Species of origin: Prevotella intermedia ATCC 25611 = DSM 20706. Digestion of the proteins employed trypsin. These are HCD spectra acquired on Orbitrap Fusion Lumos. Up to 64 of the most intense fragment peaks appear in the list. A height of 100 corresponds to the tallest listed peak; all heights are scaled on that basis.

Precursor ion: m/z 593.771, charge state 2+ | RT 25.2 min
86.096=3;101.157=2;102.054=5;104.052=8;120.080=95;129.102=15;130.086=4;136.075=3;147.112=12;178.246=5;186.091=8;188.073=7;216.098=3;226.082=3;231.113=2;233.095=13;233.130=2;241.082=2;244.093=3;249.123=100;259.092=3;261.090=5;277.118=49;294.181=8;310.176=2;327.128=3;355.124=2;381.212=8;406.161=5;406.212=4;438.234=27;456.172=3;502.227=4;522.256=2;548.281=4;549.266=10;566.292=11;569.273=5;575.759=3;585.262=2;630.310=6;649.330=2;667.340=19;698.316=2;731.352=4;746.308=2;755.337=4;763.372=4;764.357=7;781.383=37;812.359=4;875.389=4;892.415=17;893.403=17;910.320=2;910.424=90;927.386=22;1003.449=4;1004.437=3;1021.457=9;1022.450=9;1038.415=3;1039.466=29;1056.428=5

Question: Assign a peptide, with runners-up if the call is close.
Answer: FEENTQGSFK [very strong, 99%]

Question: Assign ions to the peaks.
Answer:
E immonium 102.05
F immonium 120.08
y1-H2O 129.10
y1-NH3 130.09
y1 147.11
internal-NT 216.10
internal-EN-H2O 226.08
internal-EE-H2O 241.08
internal-EN 244.09
a2 249.12
internal-EE 259.09
b2 277.12
y2 294.18
y3 381.21
b3 406.16
y4 438.23
y5-H2O 548.28
y5-NH3 549.27
y5 566.29
precursor-NH3++ 585.26
y6-H2O 649.33
y6 667.34
y7-H2O 763.37
y7-NH3 764.36
y7 781.38
y8-H2O 892.42
y8-NH3 893.40
y8 910.42
y9-H2O 1021.46
y9-NH3 1022.45
y9 1039.47

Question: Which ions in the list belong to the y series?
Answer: y1, y2, y3, y4, y5, y6, y7, y8 and y9.

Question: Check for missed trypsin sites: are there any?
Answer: There are none.